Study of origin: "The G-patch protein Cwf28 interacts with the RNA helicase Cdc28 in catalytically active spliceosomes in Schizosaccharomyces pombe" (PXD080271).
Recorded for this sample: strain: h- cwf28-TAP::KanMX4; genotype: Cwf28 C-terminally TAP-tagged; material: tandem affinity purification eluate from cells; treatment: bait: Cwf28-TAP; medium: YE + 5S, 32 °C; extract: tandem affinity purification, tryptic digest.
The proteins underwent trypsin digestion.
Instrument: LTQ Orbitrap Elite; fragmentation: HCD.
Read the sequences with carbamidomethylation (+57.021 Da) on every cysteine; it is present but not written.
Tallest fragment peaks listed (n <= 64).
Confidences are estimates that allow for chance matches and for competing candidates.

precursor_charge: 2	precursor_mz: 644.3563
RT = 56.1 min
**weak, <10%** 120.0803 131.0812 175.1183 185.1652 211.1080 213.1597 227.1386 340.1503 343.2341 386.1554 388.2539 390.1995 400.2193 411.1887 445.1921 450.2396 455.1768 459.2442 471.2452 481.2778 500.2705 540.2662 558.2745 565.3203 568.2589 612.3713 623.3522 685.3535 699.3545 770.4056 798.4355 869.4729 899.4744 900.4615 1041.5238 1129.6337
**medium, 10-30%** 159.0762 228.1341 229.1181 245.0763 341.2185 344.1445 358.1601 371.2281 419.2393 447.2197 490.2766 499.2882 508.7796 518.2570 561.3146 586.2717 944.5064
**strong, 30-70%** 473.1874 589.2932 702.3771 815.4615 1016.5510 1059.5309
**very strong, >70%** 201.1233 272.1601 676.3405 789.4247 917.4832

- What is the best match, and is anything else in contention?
  - SAIVQIDAAPFR [confident]

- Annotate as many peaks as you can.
  y8: 917.4832
b3: 272.1601
y7: 789.4247
internal-ID-CO: 201.1233
y6: 676.3405
y9: 1016.5510
y3: 419.2393
b4: 371.2281
internal-ID: 229.1181
y5: 561.3146
internal-VQ: 228.1341
y4: 490.2766
b5: 499.2882
internal-IVQ: 341.2185
b2: 159.0762
y9++: 508.7796
internal-IV: 213.1597
y8-H2O++: 450.2396
y8-NH3: 900.4615
b6: 612.3713
a4: 343.2341
y8++: 459.2442
internal-IV-CO: 185.1652
a2: 131.0812
imm. F: 120.0803
y8-H2O: 899.4744
b5-H2O: 481.2778
b8: 798.4355
y10: 1129.6337
y1: 175.1183
y10++: 565.3203
b9: 869.4729
y9-NH3++: 500.2705

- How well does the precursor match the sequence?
  The computed m/z is 644.3564; the error is therefore -0.2 ppm.

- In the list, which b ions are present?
  b2, b3, b4, b5, b6, b8 and b9.